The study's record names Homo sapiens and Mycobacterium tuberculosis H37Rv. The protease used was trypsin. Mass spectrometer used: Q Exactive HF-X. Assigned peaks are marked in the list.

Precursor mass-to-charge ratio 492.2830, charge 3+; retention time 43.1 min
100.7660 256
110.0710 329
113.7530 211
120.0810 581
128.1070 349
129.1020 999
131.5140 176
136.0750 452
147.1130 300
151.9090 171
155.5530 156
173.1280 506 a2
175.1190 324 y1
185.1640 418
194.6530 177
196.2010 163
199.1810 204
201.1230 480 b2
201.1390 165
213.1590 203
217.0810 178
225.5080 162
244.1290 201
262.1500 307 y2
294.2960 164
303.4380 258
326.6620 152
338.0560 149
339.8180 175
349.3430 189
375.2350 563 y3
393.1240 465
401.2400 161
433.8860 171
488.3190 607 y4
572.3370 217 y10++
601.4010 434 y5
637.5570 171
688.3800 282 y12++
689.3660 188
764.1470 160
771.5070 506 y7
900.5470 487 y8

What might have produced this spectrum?
VTMDKEGLLLLSR
How sure: 0.99